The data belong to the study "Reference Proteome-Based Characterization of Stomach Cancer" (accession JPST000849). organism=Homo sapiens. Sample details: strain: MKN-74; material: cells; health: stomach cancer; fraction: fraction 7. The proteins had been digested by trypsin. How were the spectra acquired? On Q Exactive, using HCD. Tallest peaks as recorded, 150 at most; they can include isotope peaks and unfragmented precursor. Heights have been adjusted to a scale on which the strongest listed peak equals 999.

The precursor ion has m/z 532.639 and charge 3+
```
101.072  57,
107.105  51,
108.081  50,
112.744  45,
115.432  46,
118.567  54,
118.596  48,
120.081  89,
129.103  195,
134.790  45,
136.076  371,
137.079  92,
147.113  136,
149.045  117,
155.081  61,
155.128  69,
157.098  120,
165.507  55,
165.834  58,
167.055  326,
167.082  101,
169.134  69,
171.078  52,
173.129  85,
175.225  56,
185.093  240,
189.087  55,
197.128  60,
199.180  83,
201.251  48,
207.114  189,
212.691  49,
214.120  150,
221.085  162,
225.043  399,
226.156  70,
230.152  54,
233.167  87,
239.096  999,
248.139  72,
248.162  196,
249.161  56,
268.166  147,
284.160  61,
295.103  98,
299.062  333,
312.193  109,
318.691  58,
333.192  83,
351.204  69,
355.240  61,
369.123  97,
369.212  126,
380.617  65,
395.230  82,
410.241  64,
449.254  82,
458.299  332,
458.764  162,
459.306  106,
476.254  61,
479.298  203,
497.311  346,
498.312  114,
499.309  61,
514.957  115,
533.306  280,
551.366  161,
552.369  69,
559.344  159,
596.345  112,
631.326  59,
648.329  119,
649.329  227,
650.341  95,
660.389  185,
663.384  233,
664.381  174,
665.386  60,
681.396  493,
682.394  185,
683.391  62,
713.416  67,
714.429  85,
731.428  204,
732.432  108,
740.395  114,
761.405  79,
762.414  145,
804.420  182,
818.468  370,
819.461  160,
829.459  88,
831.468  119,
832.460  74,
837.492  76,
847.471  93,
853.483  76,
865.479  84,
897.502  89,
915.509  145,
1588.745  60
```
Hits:
- KPGLTPSPSATTPLTK | high, 99%
Modified residues: none; Formula: C71H122N18O23; Share of listed intensity explained: 36%; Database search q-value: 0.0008; Organism: Homo sapiens; Observed mass: 1594.895 Da; Order not shown by the fragments: K1-P2, G3-T5, P6-S7, P13-L14
Peak assignments: 147.11 is y1; 248.16 is y2; 458.30 is y4; 559.34 is y5; 660.39 is y6; 731.43 is y7; 818.47 is y8; 915.51 is y9; 226.16 is b2; 497.31 is b5; 249.16 is b5(2+); 681.40 is b7; 865.48 is b9; 129.10 is y1-H2O; 230.15 is y2-H2O; 713.42 is y7-H2O; 897.50 is y9-H2O; 449.25 is y9-H2O(2+); 479.30 is b5-H2O; 663.38 is b7-H2O; 761.41 is b8-NH3; 847.47 is b9-H2O; 837.49 is a9; 268.17 is int. PGL; 312.19 is int. LTP; 369.21 is int. PGLT; 459.31 is y4+i; 498.31 is b5+i; 682.39 is b7+i; 683.39 is b7+2i; 732.43 is y7+i